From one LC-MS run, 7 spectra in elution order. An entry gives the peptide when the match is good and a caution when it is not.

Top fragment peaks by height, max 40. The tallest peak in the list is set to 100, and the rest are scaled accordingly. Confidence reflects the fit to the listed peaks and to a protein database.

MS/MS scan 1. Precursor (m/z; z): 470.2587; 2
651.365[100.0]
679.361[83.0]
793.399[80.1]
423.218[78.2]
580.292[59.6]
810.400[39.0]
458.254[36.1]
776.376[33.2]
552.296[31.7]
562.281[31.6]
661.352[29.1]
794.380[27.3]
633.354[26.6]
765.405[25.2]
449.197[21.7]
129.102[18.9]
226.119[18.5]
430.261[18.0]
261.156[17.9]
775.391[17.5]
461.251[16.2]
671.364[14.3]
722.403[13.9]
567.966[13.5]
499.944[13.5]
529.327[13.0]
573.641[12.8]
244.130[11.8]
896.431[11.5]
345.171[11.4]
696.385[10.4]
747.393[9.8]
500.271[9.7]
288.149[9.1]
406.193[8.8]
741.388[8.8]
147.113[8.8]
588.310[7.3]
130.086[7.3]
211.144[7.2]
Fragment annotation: 147.11 (y1+) | 261.16 (y2+) | 580.29 (b4+) | 679.36 (b5+) | 793.40 (b6+) | 129.10 (y1-H2O+) | 130.09 (y1-NH3+) | 244.13 (y2-NH3+) | 449.20 (b3-H2O+) | 562.28 (b4-H2O+) | 661.35 (b5-H2O+) | 775.39 (b6-H2O+) | 776.38 (b6-NH3+) | 552.30 (a4+) | 651.37 (a5+) | 765.41 (a6+) | 461.25 (prec-H2O++)
Best candidate: RM(ox)YIVNK - high
Mods: oxidation on M2 | Monoisotopic mass: 938.5008 Da | Backbone bonds with an ion: 3 of 6 | From protein: Microfibrillar-associated protein 5 (MFAP5, Q13361) | Position in protein: 115-121 | Observed mass: 938.503 Da

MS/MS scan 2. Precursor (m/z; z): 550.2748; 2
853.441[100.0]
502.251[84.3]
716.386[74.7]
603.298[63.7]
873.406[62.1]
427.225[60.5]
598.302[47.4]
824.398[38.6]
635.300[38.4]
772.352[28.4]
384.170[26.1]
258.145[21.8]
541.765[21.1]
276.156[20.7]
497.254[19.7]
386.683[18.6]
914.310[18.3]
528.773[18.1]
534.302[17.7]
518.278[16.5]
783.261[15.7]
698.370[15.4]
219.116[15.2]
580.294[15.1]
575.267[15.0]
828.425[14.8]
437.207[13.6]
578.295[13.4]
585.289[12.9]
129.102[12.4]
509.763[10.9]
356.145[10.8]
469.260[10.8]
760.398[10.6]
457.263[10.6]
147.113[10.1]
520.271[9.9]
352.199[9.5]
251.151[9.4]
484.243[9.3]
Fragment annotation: 147.11 (y1+) | 276.16 (y2+) | 502.25 (y4+) | 603.30 (y5+) | 716.39 (y6+) | 853.44 (y7+) | 427.23 (y7++) | 384.17 (b3+) | 497.25 (b4+) | 598.30 (b5+) | 824.40 (b7+) | 129.10 (y1-H2O+) | 258.15 (y2-H2O+) | 484.24 (y4-H2O+) | 585.29 (y5-H2O+) | 698.37 (y6-H2O+) | 534.30 (b5-CH4SO+) | 580.29 (b5-H2O+) | 760.40 (b7-CH4SO+) | 219.12 (a2+) | 469.26 (a4+) | 518.28 (prec-CH4SO++) | 541.77 (prec-NH3++) | 251.15 (int(HL)) | 352.20 (int(HLT)) | 356.15 (int(PEE))
Best candidate: M(ox)VHLTPEEK - very high
Mods: oxidation on M1 | Monoisotopic mass: 1098.5379 Da | Backbone bonds with an ion: 6 of 8 | Observed mass: 1098.535 Da

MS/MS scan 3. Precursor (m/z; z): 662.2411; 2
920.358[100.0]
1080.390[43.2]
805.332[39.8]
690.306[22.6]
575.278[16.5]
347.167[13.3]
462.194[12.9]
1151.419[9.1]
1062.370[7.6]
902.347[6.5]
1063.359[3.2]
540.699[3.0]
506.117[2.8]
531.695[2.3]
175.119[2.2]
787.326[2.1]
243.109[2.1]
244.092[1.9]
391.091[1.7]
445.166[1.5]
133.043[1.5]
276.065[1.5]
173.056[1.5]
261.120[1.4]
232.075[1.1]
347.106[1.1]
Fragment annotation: 175.12 (y1+) | 347.17 (y3+) | 462.19 (y4+) | 575.28 (y5+) | 690.31 (y6+) | 805.33 (y7+) | 920.36 (y8+) | 1080.39 (y9+) | 540.70 (y9++) | 1151.42 (y10+) | 173.06 (b2+) | 244.09 (b3+) | 445.17 (y4-NH3+) | 787.33 (y7-H2O+) | 902.35 (y8-H2O+) | 1062.37 (y9-H2O+) | 1063.36 (y9-NH3+) | 531.70 (y9-H2O++) | 232.08 (int(AC(cam))) | 276.07 (int(C(cam)D)) | 391.09 (int(C(cam)DD)) | 506.12 (int(C(cam)DDD)) | 133.04 (imm C(cam))
Best candidate: GDAC(cam)DDDIDGDR - very high
Mods: carbamidomethylation on C4 | Monoisotopic mass: 1322.4681 Da | Backbone bonds with an ion: 9 of 11 | From protein: Cartilage oligomeric matrix protein (COMP, P49747) | Position in protein: 368-379 | Observed mass: 1322.468 Da

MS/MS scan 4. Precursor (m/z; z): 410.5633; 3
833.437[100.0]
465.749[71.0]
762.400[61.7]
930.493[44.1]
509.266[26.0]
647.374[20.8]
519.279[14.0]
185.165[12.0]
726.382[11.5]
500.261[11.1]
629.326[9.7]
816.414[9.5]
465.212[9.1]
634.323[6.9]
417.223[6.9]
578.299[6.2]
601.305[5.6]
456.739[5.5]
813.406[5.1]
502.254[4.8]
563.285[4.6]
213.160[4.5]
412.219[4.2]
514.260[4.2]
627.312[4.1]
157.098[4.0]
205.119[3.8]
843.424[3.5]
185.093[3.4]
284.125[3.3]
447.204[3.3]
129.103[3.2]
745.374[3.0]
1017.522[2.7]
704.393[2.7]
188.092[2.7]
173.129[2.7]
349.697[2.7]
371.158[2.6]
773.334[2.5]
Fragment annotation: no ion series assigned
Best candidate: unknown
Observed mass: 1228.668 Da

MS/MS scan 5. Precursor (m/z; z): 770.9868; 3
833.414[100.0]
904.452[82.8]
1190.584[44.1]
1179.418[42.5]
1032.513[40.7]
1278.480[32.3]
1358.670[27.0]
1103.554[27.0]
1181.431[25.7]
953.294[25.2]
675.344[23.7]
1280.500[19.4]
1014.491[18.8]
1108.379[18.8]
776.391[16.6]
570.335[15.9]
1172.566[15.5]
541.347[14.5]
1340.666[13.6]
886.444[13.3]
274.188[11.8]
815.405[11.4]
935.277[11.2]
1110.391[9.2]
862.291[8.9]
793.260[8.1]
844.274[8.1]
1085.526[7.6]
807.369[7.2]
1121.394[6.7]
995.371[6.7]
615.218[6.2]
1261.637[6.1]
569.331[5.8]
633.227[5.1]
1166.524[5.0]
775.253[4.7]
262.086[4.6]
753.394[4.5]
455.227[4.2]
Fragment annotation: 274.19 (y2+) | 675.34 (y6+) | 776.39 (y7+) | 833.41 (y8+) | 904.45 (y9+) | 1032.51 (y10+) | 1103.55 (y11+) | 1190.58 (y12+) | 1358.67 (y14+) | 633.23 (b6+) | 793.26 (b7+) | 953.29 (b8+) | 1121.39 (b10+) | 815.41 (y8-H2O+) | 886.44 (y9-H2O+) | 1014.49 (y10-H2O+) | 1085.53 (y11-H2O+) | 1172.57 (y12-H2O+) | 1340.67 (y14-H2O+) | 615.22 (b6-H2O+) | 775.25 (b7-H2O+) | 935.28 (b8-H2O+) | 262.09 (int(C(cam)T)) | 455.23 (int(PASAQ))
Best candidate: EQC(cam)TGGC(cam)C(cam)PASAQAGTGQTDVR - very high
Mods: carbamidomethylation on C3, carbamidomethylation on C7 and carbamidomethylation on C8 | Monoisotopic mass: 2309.9423 Da | Backbone bonds with an ion: 11 of 21 | From protein: Tenascin-X (TNXB, P22105) | Position in protein: 119-140 | Observed mass: 2309.939 Da

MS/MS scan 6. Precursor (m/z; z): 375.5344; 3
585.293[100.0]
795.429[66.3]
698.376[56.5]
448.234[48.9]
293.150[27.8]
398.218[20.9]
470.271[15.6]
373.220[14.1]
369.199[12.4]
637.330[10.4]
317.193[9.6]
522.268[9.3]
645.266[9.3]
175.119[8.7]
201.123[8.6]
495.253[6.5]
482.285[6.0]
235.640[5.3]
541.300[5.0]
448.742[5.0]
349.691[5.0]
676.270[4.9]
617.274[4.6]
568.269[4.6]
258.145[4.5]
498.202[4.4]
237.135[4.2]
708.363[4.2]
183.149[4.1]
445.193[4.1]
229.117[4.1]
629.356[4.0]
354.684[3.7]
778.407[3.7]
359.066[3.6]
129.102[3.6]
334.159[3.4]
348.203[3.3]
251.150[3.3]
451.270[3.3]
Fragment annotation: 175.12 (y1+) | 317.19 (y3+) | 448.23 (y4+) | 585.29 (y5+) | 293.15 (y5++) | 698.38 (y6+) | 349.69 (y6++) | 795.43 (y7+) | 398.22 (y7++) | 448.74 (y8++) | 229.12 (b2+) | 568.27 (y5-NH3+) | 778.41 (y7-NH3+) | 201.12 (a2+) | 251.15 (int(LH)) | 348.20 (int(PLH))
Best candidate: VETPLHMAAR - very high
Mods: none | Monoisotopic mass: 1123.5808 Da | Backbone bonds with an ion: 7 of 9 | From protein: Ankyrin-1 (ANK1, P16157) | Position in protein: 437-446 | Observed mass: 1123.581 Da

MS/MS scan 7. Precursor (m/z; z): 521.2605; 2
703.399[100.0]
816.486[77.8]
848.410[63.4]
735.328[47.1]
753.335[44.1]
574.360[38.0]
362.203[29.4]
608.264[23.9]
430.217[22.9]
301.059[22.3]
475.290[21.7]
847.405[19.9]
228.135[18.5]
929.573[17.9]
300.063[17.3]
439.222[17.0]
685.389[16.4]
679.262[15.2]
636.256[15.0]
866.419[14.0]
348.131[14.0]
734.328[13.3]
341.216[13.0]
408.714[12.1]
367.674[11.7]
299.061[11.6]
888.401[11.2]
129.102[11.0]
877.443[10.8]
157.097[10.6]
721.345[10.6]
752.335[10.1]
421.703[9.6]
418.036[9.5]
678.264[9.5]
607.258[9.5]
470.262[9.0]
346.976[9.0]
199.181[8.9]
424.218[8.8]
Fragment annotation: no ion series assigned
Best candidate: none found
Observed mass: 1040.506 Da

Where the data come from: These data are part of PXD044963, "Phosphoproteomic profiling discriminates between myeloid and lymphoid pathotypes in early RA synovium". The analysed material came from Homo sapiens. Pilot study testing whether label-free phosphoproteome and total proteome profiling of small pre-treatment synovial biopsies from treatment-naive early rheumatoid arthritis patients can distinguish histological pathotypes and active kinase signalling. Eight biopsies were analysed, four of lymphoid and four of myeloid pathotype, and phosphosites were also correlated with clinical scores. Frozen synovial tissue homogenised in 8 M urea with phosphatase inhibitors; 25 µg protein reduced, alkylated, trypsin digested; TiO2 phosphopeptide enrichment for phospho fraction; nanoLC (120 min gradient) on Q Exactive Plus, DDA top15, label-free. Recorded for this sample: material: synovial tissue biopsy; clinical group: rheumatoid arthritis, myeloid pathotype; treatment: none (treatment-naive); extract: total proteome. Proteins were digested with trypsin.